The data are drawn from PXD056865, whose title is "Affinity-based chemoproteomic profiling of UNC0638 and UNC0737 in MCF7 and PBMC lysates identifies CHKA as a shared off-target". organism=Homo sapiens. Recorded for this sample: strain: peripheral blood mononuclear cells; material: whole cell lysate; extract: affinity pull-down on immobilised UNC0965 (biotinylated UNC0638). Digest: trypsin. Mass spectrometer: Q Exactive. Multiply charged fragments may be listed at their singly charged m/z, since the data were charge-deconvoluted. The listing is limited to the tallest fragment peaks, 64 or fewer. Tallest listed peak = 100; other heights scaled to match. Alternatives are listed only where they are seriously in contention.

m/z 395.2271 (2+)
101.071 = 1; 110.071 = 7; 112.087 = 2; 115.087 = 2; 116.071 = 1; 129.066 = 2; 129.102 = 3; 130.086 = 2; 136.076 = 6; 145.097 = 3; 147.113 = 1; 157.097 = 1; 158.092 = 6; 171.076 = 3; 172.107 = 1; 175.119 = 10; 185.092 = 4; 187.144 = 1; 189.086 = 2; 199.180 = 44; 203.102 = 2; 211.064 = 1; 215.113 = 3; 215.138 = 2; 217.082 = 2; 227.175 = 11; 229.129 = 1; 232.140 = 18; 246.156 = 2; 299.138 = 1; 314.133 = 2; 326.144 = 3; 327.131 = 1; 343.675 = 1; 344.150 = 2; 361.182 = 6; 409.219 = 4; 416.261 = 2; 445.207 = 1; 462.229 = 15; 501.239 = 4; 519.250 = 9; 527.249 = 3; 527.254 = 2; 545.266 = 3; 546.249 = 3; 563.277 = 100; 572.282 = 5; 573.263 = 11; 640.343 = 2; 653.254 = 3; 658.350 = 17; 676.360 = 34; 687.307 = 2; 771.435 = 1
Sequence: ILTTEGR
P(correct): 0.99
Modifications: none
Chemical formula: C33H60N10O12
Calculated mass: 788.4392 Da
Bond coverage: 6 of 6
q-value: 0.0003
Protein match: ATP-dependent RNA helicase A (DHX9, Q08211)
Protein positions: 1012-1018
Residues whose order the peaks leave open: none
Fragment assignments:
175.119,y1
232.140,y2
361.182,y3
462.229,y4
563.277,y5
676.360,y6
227.175,b2
158.092,y1-NH3
215.113,y2-NH3
445.207,y4-NH3
545.266,y5-H2O
546.249,y5-NH3
658.350,y6-H2O
199.180,a2
185.092,internal TT-H2O
187.144,internal LT-CO
203.102,internal TT
215.138,internal LT
112.087,imm R-NH3